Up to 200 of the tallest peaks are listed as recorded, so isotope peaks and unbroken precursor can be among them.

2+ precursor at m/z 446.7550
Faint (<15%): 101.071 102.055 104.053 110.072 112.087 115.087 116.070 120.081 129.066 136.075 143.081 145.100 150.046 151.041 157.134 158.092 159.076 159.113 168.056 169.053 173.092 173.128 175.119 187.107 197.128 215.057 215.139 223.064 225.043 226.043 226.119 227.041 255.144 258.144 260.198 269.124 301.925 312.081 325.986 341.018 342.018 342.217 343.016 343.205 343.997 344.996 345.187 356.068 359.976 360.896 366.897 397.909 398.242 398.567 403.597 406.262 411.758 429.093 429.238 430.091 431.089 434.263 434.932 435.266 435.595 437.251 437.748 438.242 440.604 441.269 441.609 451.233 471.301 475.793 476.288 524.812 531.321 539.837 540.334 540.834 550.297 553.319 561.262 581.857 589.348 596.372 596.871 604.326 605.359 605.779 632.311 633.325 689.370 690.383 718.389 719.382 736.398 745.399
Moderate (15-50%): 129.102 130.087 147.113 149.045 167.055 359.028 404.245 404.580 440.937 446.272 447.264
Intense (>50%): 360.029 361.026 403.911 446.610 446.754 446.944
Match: SVRVFER
Confidence: very likely
Mods: none
Cleavages seen: 5 of 6
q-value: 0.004
Observed mass: 891.495 Da
Order not fixed by the main ion series: S1-V2
Fragment matches: 102.055 = imm(E); 112.087 = imm(R-NH3); 120.081 = imm(F); 158.092 = y1-NH3; 159.113 = a2; 175.119 = y1; 187.107 = b2; 343.205 = b3; 345.187 = y5-NH3^2; 437.748 = precursor-H2O^2; 438.242 = precursor-NH3^2; 446.754 = precursor^2; 451.233 = y3; 550.297 = y4; 589.348 = b5; 689.370 = y5-NH3; 718.389 = b6

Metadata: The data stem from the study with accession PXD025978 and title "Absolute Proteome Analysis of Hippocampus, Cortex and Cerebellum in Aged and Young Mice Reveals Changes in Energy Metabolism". Sample organism: Mus musculus. Digestion enzyme: trypsin. These are HCD spectra acquired on Q Exactive HF.